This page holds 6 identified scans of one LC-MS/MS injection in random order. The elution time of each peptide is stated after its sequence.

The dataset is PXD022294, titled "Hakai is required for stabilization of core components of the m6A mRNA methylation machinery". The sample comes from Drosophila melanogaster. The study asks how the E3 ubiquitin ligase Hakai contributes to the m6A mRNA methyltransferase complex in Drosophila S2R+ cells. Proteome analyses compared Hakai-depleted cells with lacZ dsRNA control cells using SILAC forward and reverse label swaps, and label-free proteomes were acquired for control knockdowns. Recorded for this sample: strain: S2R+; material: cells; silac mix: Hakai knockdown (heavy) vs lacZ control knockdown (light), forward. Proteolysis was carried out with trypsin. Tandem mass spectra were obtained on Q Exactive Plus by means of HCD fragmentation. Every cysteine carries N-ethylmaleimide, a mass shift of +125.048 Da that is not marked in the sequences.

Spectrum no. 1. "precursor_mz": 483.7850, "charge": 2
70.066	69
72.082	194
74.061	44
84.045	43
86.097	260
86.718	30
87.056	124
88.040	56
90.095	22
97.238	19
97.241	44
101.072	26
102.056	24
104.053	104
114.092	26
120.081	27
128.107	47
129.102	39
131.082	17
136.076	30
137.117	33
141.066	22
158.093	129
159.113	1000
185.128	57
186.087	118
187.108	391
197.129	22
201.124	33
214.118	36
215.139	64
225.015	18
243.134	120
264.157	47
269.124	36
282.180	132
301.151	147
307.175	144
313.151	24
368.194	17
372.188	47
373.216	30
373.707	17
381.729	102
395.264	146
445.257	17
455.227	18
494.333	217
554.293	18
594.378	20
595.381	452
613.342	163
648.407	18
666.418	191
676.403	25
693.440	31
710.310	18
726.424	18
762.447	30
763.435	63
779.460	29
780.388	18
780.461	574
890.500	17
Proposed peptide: SVNATVLPR(+10.01) 99%
Annotation:
70.066	69 imm P
72.082	194 imm V
74.061	44 imm T
84.045	43 n/a
86.097	260 imm L/I
86.718	30 n/a
87.056	124 imm N
88.040	56 n/a
90.095	22 n/a
97.238	19 n/a
97.241	44 n/a
101.072	26 n/a
102.056	24 n/a
104.053	104 n/a
114.092	26 n/a
120.081	27 n/a
128.107	47 n/a
129.102	39 n/a
131.082	17 n/a
136.076	30 n/a
137.117	33 n/a
141.066	22 n/a
158.093	129 int. NA-CO
159.113	1000 a2
185.128	57 y1
186.087	118 int. NA
187.108	391 b2
197.129	22 n/a
201.124	33 int. TV
214.118	36 int. VN
215.139	64 n/a
225.015	18 n/a
243.134	120 n/a
264.157	47 n/a
269.124	36 n/a
282.180	132 y2
301.151	147 b3
307.175	144 n/a
313.151	24 n/a
368.194	17 n/a
372.188	47 b4
373.216	30 n/a
373.707	17 n/a
381.729	102 y7-H2O 2+
395.264	146 y3
445.257	17 n/a
455.227	18 b5-H2O
494.333	217 y4
554.293	18 b6-H2O
594.378	20 n/a
595.381	452 y5
613.342	163 n/a
648.407	18 y6-H2O
666.418	191 y6
676.403	25 n/a
693.440	31 n/a
710.310	18 n/a
726.424	18 n/a
762.447	30 y7-H2O
763.435	63 y7-NH3
779.460	29 n/a
780.388	18 n/a
780.461	574 y7
890.500	17 n/a
Recorded at 48.0 min

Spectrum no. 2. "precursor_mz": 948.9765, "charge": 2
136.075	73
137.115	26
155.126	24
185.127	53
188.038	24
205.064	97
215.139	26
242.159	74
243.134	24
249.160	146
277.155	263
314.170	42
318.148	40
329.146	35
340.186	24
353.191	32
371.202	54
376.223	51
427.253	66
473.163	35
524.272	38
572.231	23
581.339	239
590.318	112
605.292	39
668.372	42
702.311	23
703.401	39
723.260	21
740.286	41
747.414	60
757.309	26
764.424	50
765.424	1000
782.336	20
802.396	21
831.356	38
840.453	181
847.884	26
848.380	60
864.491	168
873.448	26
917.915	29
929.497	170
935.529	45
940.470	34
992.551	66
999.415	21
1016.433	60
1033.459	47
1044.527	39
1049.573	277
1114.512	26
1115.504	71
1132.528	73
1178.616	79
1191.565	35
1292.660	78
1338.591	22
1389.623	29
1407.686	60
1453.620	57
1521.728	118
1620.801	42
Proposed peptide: YLVNDNEGGAVPSPLESK(+8.01) 99%
Annotation:
136.075	73 imm Y
137.115	26 y1-H2O
155.126	24 y1
185.127	53 n/a
188.038	24 n/a
205.064	97 n/a
215.139	26 int. LE-CO
242.159	74 y2
243.134	24 int. LE
249.160	146 a2
277.155	263 b2
314.170	42 n/a
318.148	40 n/a
329.146	35 int. VND
340.186	24 int. PLE
353.191	32 y3-H2O
371.202	54 y3
376.223	51 b3
427.253	66 n/a
473.163	35 int. NDNE
524.272	38 int. PSPLE
572.231	23 n/a
581.339	239 y5
590.318	112 n/a
605.292	39 b5
668.372	42 y6
702.311	23 b6-NH3
703.401	39 n/a
723.260	21 n/a
740.286	41 n/a
747.414	60 y7-H2O
757.309	26 n/a
764.424	50 n/a
765.424	1000 y7
782.336	20 n/a
802.396	21 y16-NH3 2+
831.356	38 b7-NH3
840.453	181 n/a
847.884	26 n/a
848.380	60 b7
864.491	168 y8
873.448	26 n/a
917.915	29 n/a
929.497	170 n/a
935.529	45 y9
940.470	34 precursor-NH3 2+
992.551	66 y10
999.415	21 n/a
1016.433	60 b10-NH3
1033.459	47 b10
1044.527	39 n/a
1049.573	277 y11
1114.512	26 b11-H2O
1115.504	71 b11-NH3
1132.528	73 b11
1178.616	79 y12
1191.565	35 n/a
1292.660	78 y13
1338.591	22 n/a
1389.623	29 n/a
1407.686	60 y14
1453.620	57 n/a
1521.728	118 y15
1620.801	42 y16
Recorded at 89.0 min

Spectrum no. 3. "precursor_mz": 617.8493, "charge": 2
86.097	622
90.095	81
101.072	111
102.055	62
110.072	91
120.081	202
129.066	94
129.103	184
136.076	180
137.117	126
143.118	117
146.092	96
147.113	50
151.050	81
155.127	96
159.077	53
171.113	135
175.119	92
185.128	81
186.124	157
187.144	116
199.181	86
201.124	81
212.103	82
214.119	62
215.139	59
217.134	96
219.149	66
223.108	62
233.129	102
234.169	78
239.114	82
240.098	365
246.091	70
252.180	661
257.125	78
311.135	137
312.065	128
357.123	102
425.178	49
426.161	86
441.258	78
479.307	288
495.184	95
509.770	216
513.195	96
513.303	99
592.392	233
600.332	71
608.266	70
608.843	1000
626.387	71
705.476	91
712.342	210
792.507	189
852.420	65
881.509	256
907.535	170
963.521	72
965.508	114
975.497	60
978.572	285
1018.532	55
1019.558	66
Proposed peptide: QQADSLLGGLPK(+8.01) 99%
Annotation:
86.097	622 imm L/I
90.095	81 n/a
101.072	111 a1
102.055	62 n/a
110.072	91 n/a
120.081	202 n/a
129.066	94 n/a
129.103	184 n/a
136.076	180 n/a
137.117	126 y1-H2O
143.118	117 int. LG-CO
146.092	96 n/a
147.113	50 n/a
151.050	81 n/a
155.127	96 y1
159.077	53 n/a
171.113	135 int. LG
175.119	92 n/a
185.128	81 n/a
186.124	157 n/a
187.144	116 n/a
199.181	86 n/a
201.124	81 int. SL
212.103	82 n/a
214.119	62 n/a
215.139	59 n/a
217.134	96 n/a
219.149	66 n/a
223.108	62 n/a
233.129	102 n/a
234.169	78 y2-H2O
239.114	82 b2-H2O
240.098	365 b2-NH3
246.091	70 n/a
252.180	661 y2
257.125	78 b2
311.135	137 b3-NH3
312.065	128 n/a
357.123	102 n/a
425.178	49 b4-H2O
426.161	86 b4-NH3
441.258	78 n/a
479.307	288 y5
495.184	95 n/a
509.770	216 n/a
513.195	96 b5-NH3
513.303	99 n/a
592.392	233 y6
600.332	71 n/a
608.266	70 n/a
608.843	1000 precursor-H2O 2+
626.387	71 n/a
705.476	91 y7
712.342	210 n/a
792.507	189 y8
852.420	65 b9-H2O
881.509	256 n/a
907.535	170 y9
963.521	72 n/a
965.508	114 b10-H2O
975.497	60 n/a
978.572	285 y10
1018.532	55 n/a
1019.558	66 n/a
Recorded at 88.0 min

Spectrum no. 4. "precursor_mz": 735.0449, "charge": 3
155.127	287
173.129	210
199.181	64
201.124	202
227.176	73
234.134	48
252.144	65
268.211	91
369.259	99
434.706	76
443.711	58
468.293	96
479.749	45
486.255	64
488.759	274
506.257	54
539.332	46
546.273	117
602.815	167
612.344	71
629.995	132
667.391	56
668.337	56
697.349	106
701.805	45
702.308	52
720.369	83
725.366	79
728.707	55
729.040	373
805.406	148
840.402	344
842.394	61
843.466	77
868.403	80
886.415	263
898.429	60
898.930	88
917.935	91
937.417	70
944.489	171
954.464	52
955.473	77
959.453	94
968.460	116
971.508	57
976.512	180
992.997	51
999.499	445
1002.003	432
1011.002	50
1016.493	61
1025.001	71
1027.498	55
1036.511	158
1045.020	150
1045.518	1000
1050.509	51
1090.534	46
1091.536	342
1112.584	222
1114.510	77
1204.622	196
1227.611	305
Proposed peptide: ISDSDR(+10.01)TTILDK(+8.01)CNETIK(+8.01) 99%
Annotation:
155.127	287 y1
173.129	210 a2
199.181	64 int. IL-CO
201.124	202 b2
227.176	73 int. IL
234.134	48 n/a
252.144	65 int. DK(+8.01)
268.211	91 y2
369.259	99 y3
434.706	76 b8-H2O 2+
443.711	58 b8 2+
468.293	96 n/a
479.749	45 y7-H2O 2+
486.255	64 n/a
488.759	274 y7 2+
506.257	54 n/a
539.332	46 n/a
546.273	117 y8 2+
602.815	167 y9 2+
612.344	71 y5
629.995	132 y15 3+
667.391	56 n/a
668.337	56 y16 3+
697.349	106 y17 3+
701.805	45 n/a
702.308	52 n/a
720.369	83 n/a
725.366	79 n/a
728.707	55 n/a
729.040	373 precursor-H2O 3+
805.406	148 n/a
840.402	344 y6
842.394	61 n/a
843.466	77 y13 2+
868.403	80 b8-H2O
886.415	263 b8
898.429	60 n/a
898.930	88 n/a
917.935	91 b15 2+
937.417	70 n/a
944.489	171 y15 2+
954.464	52 n/a
955.473	77 n/a
959.453	94 b16-H2O 2+
968.460	116 b16 2+
971.508	57 a9
976.512	180 y7
992.997	51 y16-H2O 2+
999.499	445 b9
1002.003	432 y16 2+
1011.002	50 n/a
1016.493	61 b17-NH3 2+
1025.001	71 b17 2+
1027.498	55 n/a
1036.511	158 y17-H2O 2+
1045.020	150 n/a
1045.518	1000 y17 2+
1050.509	51 n/a
1090.534	46 n/a
1091.536	342 y8
1112.584	222 b10
1114.510	77 n/a
1204.622	196 y9
1227.611	305 b11
Recorded at 74.5 min

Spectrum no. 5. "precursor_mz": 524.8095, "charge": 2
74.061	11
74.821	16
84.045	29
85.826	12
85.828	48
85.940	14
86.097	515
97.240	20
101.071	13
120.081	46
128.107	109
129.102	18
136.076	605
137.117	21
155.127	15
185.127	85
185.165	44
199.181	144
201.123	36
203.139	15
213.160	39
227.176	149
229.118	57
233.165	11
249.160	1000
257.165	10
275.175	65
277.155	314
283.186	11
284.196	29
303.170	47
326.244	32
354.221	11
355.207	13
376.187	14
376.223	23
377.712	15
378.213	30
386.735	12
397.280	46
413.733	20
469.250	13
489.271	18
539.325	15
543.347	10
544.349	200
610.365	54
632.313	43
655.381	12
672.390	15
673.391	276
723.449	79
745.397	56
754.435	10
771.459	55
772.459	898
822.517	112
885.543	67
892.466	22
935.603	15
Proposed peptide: YIVEFLVR(+10.01) 99%
Annotation:
74.061	11 n/a
74.821	16 n/a
84.045	29 imm E-H2O
85.826	12 n/a
85.828	48 n/a
85.940	14 n/a
86.097	515 imm L/I
97.240	20 n/a
101.071	13 n/a
120.081	46 imm F
128.107	109 n/a
129.102	18 n/a
136.076	605 imm Y
137.117	21 n/a
155.127	15 n/a
185.127	85 y1
185.165	44 int. IV-CO
199.181	144 n/a
201.123	36 int. VE-CO
203.139	15 n/a
213.160	39 int. IV
227.176	149 n/a
229.118	57 int. VE
233.165	11 n/a
249.160	1000 a2
257.165	10 n/a
275.175	65 n/a
277.155	314 b2
283.186	11 n/a
284.196	29 y2
303.170	47 n/a
326.244	32 n/a
354.221	11 n/a
355.207	13 n/a
376.187	14 int. VEF
376.223	23 b3
377.712	15 n/a
378.213	30 n/a
386.735	12 y6 2+
397.280	46 y3
413.733	20 n/a
469.250	13 n/a
489.271	18 int. IVEF
539.325	15 n/a
543.347	10 n/a
544.349	200 y4
610.365	54 n/a
632.313	43 n/a
655.381	12 y5-H2O
672.390	15 n/a
673.391	276 y5
723.449	79 n/a
745.397	56 n/a
754.435	10 n/a
771.459	55 n/a
772.459	898 y6
822.517	112 n/a
885.543	67 y7
892.466	22 n/a
935.603	15 n/a
Recorded at 117.1 min

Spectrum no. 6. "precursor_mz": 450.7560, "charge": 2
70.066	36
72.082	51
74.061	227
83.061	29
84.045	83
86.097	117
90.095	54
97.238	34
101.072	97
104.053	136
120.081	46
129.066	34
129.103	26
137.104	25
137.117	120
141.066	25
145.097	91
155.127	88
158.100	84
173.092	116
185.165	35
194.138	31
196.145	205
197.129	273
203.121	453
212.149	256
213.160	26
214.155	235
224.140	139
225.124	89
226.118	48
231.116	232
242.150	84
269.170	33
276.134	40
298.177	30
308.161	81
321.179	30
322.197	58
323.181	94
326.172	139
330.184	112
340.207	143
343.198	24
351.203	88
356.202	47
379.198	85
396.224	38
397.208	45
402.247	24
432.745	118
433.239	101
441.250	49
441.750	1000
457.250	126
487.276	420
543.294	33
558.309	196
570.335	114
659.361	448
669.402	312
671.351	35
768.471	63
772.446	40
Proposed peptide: QLTAFQGK(+8.01) 99%
Annotation:
70.066	36 n/a
72.082	51 n/a
74.061	227 imm T
83.061	29 n/a
84.045	83 imm Q-NH3
86.097	117 imm L/I
90.095	54 n/a
97.238	34 n/a
101.072	97 a1
104.053	136 n/a
120.081	46 imm F
129.066	34 n/a
129.103	26 n/a
137.104	25 n/a
137.117	120 y1-H2O
141.066	25 n/a
145.097	91 int. TA-CO
155.127	88 y1
158.100	84 n/a
173.092	116 int. TA
185.165	35 n/a
194.138	31 y2-H2O
196.145	205 n/a
197.129	273 n/a
203.121	453 n/a
212.149	256 y2
213.160	26 n/a
214.155	235 a2
224.140	139 b2-H2O
225.124	89 b2-NH3
226.118	48 n/a
231.116	232 n/a
242.150	84 b2
269.170	33 n/a
276.134	40 int. FQ
298.177	30 n/a
308.161	81 n/a
321.179	30 y6-H2O 2+
322.197	58 y3-H2O
323.181	94 y3-NH3
326.172	139 b3-NH3
330.184	112 y6 2+
340.207	143 y3
343.198	24 b3
351.203	88 n/a
356.202	47 n/a
379.198	85 n/a
396.224	38 b4-H2O
397.208	45 b4-NH3
402.247	24 n/a
432.745	118 n/a
433.239	101 n/a
441.250	49 n/a
441.750	1000 precursor-H2O 2+
457.250	126 n/a
487.276	420 y4
543.294	33 b5-H2O
558.309	196 y5
570.335	114 n/a
659.361	448 y6
669.402	312 n/a
671.351	35 b6-H2O
768.471	63 n/a
772.446	40 y7
Recorded at 37.4 min